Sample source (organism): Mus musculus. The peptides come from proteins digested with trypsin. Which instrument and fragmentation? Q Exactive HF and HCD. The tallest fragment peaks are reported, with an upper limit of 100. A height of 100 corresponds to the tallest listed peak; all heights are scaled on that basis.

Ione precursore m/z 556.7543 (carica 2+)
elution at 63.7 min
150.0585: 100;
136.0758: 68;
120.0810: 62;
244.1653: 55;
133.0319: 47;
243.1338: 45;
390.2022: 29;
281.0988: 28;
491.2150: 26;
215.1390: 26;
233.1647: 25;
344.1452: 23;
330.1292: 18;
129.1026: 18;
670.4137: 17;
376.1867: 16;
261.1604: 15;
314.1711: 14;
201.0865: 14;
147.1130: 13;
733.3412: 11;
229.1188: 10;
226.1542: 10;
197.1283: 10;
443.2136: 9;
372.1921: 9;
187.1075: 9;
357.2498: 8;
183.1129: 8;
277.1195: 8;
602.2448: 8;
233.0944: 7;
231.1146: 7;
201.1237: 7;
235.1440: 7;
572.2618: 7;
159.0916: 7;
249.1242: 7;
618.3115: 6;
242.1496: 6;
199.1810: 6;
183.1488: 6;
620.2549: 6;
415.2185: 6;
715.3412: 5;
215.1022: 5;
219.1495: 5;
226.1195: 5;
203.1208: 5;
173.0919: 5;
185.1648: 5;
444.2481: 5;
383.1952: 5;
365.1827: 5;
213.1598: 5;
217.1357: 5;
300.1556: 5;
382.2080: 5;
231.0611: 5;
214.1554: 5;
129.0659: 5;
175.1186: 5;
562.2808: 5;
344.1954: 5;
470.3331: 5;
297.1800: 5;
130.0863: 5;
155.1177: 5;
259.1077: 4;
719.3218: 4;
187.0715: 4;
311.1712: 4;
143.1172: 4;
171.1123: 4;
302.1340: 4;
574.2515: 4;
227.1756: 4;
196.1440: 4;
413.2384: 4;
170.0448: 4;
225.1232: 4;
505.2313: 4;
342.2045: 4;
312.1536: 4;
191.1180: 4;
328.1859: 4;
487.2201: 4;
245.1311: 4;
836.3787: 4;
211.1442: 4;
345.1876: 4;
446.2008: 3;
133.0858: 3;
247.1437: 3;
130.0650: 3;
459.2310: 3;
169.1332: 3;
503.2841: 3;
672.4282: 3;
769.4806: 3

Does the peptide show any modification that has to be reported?
None.

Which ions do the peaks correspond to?
120.0810 (Imm-F); 150.0585 (y1); 215.1390 (a2); 225.1232 (b2-H2O); 243.1338 (b2); 281.0988 (y2); 330.1292 (int(DDV)); 344.1452 (int(LDD)); 372.1921 (b3-H2O); 376.1867 (int(FLD)); 390.2022 (b3); 443.2136 (int(LDDV)); 491.2150 (int(FLDD)); 503.2841 (b4); 505.2313 (int(EFLD)); 618.3115 (b5); 733.3412 (b6)

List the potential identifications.
IEFLDDVMM
ID confidence: near certain, 99%